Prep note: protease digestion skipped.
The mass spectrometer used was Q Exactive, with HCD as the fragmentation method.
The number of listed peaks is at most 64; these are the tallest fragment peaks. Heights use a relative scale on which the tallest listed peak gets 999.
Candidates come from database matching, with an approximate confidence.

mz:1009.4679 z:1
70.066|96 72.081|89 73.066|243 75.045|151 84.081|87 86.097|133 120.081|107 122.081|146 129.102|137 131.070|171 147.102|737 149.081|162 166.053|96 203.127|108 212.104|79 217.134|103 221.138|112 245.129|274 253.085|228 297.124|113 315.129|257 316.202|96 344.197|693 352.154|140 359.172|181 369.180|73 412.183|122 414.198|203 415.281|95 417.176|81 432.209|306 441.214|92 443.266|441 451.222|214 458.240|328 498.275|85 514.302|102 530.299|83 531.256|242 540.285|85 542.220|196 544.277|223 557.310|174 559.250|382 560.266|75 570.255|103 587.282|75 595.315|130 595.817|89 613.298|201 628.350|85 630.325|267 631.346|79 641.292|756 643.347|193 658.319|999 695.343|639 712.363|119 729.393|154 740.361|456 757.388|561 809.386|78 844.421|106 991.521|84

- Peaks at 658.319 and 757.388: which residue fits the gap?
  A difference of 99.069 is observed; it matches valine (V), residue mass 99.068.

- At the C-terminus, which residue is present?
  Methionine, M.

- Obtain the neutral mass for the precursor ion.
  (m/z − 1.00728) × 1 = 1008.461 Da.

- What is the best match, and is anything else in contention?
  * AENPFVVSM[Oxidation], confident, 99%

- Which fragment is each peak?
  b6 (658.319) | b6-17 (641.292) | int. PFV (344.197) | y6 (695.343) | b7 (757.388) | b7-17 (740.361) | int. PFVV (443.266) | b5 (559.250) | int. NPFV (458.240) | int. PF (245.129) | a6 (630.325) | b3 (315.129) | a5 (531.256) | y2 (253.085) | y4 (451.222) | b5-17 (542.220) | int. NPF (359.172) | a7 (729.393) | y3 (352.154) | b4 (412.183) | imm. F (120.081) | b8 (844.421) | int. PF-28 (217.134) | y1 (166.053) | imm. P (70.066) | imm. V (72.081) | int. PFVVS (530.299) | y6-64 (631.346) | int. NP (212.104) | y7 (809.386)

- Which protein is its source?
  Microtubule-associated serine/threonine-protein kinase 3 (MAST3, O60307), residues 422 to 430 (shared; other genes: 2).

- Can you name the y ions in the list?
  y1, y2, y3, y4, y6 and y7.

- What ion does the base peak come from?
  The peak at m/z 658.319 belongs to b6, i.e. the first 6 residues (AENPFV), charge 1+.

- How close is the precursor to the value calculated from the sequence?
  m/z calculated: 1009.4659. Resulting error: +2.0 ppm.